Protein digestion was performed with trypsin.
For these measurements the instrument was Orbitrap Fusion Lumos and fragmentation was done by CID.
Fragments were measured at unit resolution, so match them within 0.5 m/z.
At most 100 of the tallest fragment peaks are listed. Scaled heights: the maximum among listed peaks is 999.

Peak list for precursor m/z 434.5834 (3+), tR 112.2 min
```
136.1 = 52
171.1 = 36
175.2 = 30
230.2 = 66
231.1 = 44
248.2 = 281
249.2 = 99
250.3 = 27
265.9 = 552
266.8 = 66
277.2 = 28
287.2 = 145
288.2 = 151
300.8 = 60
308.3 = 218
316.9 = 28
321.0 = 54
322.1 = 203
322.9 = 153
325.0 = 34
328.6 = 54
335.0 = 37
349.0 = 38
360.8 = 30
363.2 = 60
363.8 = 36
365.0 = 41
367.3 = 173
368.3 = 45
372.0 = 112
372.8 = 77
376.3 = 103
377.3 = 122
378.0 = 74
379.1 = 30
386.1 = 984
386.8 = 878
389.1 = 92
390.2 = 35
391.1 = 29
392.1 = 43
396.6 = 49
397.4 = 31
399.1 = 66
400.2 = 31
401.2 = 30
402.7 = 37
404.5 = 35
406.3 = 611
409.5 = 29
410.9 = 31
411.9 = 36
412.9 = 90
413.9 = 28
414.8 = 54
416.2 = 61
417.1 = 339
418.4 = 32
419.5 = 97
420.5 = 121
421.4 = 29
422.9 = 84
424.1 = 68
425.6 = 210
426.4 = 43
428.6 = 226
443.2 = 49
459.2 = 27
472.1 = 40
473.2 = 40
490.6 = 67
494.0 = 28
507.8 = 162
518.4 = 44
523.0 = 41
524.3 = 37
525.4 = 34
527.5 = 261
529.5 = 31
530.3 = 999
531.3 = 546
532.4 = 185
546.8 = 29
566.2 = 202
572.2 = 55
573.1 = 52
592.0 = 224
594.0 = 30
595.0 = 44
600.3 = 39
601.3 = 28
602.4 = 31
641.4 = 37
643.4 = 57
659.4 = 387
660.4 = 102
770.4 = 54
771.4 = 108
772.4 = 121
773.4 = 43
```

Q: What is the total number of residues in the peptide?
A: The peptide has 8 residues.

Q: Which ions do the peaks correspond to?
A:
136.1	imm Y
175.2	y1
265.9	y4^2 or b2^2
288.2	y2
367.3	b1
368.3	b1+i
417.1	y3
428.6	precursor-H2O^3
507.8	b6^2
530.3	y4 or b2
643.4	b3
659.4	y5
660.4	y5+i
772.4	y6 or b4

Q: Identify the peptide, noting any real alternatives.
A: {"[TMT6plex]-HYLEIELR": "95%"}

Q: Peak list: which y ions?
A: y1, y2, y3 and y5.

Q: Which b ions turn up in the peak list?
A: b1, b3 and b6.

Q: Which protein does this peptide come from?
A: Brain-enriched guanylate kinase-associated protein (Begain, Q68EF6), residues 37 to 44.